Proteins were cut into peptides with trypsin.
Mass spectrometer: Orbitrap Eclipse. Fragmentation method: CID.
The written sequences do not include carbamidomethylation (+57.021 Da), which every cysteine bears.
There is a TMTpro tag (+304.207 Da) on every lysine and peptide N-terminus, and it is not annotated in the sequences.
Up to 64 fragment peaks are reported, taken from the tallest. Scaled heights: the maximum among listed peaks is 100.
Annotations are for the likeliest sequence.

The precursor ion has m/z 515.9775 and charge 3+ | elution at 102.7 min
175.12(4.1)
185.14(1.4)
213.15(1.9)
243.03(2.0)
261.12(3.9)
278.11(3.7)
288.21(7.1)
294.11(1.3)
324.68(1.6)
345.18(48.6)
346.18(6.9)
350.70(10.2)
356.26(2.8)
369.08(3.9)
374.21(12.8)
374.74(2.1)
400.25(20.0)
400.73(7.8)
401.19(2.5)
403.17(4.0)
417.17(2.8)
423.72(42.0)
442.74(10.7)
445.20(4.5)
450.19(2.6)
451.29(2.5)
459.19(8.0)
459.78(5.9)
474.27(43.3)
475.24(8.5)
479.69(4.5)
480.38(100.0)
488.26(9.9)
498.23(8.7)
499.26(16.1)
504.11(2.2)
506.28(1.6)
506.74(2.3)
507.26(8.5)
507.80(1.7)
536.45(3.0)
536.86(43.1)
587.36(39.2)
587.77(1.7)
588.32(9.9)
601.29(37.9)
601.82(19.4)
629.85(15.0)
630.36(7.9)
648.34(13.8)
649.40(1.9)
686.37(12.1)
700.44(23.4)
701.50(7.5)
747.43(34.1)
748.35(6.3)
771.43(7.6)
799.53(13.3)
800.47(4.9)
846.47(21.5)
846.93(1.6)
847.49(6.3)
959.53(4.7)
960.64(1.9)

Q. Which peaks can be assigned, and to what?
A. 175.12 y1 +R | 288.21 y2 +L | 474.27 y4 +EG | 587.36 y5 +L | 700.44 y6 +I | 799.53 y7 +V | 400.25 y7++ | 648.34 b3 +DDL | 747.43 b4 +V | 846.47 b5 +V | 630.36 b3-H2O

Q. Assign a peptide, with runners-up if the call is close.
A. DDLVVILEGLR
Posterior probability: 99%
Alternative assignments: nothing close